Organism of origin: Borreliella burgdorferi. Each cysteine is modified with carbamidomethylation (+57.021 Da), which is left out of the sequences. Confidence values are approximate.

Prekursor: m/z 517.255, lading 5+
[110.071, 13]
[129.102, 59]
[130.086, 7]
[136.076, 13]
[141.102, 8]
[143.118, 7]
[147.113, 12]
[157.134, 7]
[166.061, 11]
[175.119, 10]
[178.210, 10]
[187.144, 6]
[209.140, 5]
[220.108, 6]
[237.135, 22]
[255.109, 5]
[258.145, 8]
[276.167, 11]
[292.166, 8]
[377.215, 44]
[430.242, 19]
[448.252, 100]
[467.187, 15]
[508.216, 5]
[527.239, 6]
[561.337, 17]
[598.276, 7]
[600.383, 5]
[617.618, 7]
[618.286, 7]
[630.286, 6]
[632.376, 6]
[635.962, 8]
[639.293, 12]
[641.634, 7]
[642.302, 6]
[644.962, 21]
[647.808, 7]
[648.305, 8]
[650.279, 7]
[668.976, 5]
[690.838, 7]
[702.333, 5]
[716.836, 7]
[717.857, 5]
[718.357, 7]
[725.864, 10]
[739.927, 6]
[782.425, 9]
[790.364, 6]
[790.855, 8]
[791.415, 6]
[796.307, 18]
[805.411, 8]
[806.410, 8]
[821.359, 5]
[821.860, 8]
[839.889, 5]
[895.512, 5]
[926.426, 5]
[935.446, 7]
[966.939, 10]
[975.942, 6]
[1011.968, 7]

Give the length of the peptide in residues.
The peptide is 23 residues long.

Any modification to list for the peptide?
Yep: oxidation on M13.

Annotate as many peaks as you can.
- immonium H, 110.071
- immonium Y, 136.076
- y1, 175.119
- y2, 276.167
- b2, 292.166
- y3, 377.215
- y4-H2O, 430.242
- y4, 448.252
- b13+++, 527.239
- y5, 561.337
- b15+++, 598.276
- y6, 632.376
- b11++, 648.305
- b5, 650.279
- b12++, 716.836
- b14++, 839.889
- b17-H2O++, 966.939
- b17++, 975.942

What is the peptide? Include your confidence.
YKDQDGQNKFAHM[+15.9949]VNGTAIATTR (99%)